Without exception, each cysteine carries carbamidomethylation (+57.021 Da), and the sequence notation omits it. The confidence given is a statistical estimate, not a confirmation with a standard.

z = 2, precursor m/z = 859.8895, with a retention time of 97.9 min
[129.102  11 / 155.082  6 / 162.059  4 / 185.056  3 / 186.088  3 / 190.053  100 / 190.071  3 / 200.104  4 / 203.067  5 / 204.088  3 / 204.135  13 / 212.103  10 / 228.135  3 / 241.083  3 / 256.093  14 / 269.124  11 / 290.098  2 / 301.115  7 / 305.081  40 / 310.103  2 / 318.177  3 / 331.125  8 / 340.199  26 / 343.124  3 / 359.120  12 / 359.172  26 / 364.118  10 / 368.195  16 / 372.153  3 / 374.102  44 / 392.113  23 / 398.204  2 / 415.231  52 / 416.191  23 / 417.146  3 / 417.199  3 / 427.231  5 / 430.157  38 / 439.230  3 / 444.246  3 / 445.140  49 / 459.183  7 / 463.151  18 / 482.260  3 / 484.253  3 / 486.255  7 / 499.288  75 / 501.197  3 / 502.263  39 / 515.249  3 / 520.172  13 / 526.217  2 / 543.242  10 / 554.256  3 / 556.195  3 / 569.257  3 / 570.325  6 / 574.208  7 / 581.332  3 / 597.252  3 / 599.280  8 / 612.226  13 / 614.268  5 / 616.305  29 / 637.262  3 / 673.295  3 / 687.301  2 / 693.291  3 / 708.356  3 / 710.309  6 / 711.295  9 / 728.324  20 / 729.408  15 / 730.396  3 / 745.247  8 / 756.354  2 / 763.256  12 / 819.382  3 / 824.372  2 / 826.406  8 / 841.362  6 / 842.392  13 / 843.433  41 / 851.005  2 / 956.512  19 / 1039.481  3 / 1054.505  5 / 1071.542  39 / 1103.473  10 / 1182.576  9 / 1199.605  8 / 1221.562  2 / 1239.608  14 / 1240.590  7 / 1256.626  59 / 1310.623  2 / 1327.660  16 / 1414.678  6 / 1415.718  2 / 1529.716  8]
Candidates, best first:
#1 [+42.0106]-M[+15.9949]DSAGQDINLNSPNKG [almost certain, 99%]
Modified residues: acetylation on the N-terminus and oxidation on M1 | Precursor mass error: +3.9 ppm | Intensity explained: 63% | From protein: Tumor protein D54 (TPD52L2, O43399) | Protein's organism: Homo sapiens
Assigned peaks: a1 = 162.059 | internal DS-H2O = 185.056 | internal GQ = 186.088 | b1 = 190.053 | internal DS = 203.067 | y2 = 204.135 | internal PN = 212.103 | internal IN = 228.135 | b2-CH4SO = 241.083 | internal GQD = 301.115 | b2 = 305.081 | y3 = 318.177 | internal DSAG = 331.125 | internal PNK = 340.199 | a3 = 364.118 | internal AGQD = 372.153 | b3-H2O = 374.102 | b3 = 392.113 | y4-NH3 = 398.204 | y4 = 415.231 | internal SPNK = 427.231 | b4-H2O = 445.140 | b4 = 463.151 | y5-H2O = 484.253 | y5 = 502.263 | b5 = 520.172 | y6-NH3 = 599.280 | y6 = 616.305 | b7-H2O = 745.247 | y15-H2O^2 = 756.354 | b7 = 763.256 | y8-NH3 = 826.406 | y8 = 843.433 | y9 = 956.512 | y10 = 1071.542 | b10 = 1103.473 | y11-NH3 = 1182.576 | y11 = 1199.605 | y12-NH3 = 1239.608 | y12 = 1256.626 | y13-NH3 = 1310.623 | y13 = 1327.660 | y15 = 1529.716

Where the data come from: The sample was obtained from Homo sapiens. Fragmented using HCD.